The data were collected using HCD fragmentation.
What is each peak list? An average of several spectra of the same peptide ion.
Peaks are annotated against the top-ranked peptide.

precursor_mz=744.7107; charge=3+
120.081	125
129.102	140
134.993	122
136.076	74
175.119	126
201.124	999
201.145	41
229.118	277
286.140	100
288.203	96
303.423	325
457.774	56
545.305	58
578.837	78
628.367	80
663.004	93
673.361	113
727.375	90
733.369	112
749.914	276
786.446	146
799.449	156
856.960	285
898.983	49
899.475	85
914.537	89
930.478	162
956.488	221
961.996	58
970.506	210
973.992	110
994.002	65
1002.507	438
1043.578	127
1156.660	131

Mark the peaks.
175.12: y1, 288.20: y2, 545.31: y4, 673.36: y5, 786.45: y6, 914.54: y7, 457.77: y7++, 1043.58: y8, 1156.66: y9, 578.84: y9++, 628.37: y10++, 749.91: y12++, 799.45: y13++, 856.96: y14++, 930.48: y15++, 973.99: y16++, 1002.51: y17++, 229.12: b2, 286.14: b3, 970.51: y17-CH4SO++, 201.12: a2

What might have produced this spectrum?
DLGSM(ox)DVNEVIEKLQQEIR (very strong)

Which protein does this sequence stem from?
Threonine--tRNA ligase (thrS, P0A8M3), residues 615 to 633.